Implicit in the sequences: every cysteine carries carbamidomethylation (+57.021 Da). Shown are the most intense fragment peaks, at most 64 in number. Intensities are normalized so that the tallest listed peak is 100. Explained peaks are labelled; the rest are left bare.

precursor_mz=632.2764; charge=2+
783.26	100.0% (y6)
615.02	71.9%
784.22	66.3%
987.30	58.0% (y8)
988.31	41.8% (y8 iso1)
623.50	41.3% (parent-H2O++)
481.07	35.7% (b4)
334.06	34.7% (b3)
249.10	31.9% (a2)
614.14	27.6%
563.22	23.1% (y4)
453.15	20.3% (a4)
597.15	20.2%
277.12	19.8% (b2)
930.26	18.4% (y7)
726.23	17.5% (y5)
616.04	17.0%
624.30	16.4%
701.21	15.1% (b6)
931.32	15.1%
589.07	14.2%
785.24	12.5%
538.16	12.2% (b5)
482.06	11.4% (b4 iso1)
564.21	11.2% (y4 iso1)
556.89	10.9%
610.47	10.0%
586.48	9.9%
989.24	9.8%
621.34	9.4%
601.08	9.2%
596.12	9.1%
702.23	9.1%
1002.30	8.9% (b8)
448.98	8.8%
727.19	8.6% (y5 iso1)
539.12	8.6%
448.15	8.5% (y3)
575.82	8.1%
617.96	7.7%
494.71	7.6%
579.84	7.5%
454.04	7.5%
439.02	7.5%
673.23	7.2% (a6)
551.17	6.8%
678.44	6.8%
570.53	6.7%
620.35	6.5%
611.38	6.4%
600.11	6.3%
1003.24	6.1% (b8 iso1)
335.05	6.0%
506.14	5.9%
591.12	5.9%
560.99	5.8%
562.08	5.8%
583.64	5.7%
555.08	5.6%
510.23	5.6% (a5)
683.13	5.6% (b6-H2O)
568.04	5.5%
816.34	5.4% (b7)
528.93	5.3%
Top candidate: M[Dioxidation]LGFGYDWSR 90%
Monoisotopic mass: 1262.5390 Da; Backbone bonds with an ion: 7 of 9; Observed mass: 1262.538 Da

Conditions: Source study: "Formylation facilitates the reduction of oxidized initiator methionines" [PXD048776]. The sample analysed here came from Escherichia coli. The enzyme used for digestion was trypsin. The fragments were produced by CID. Fragment tolerance: 0.5 m/z.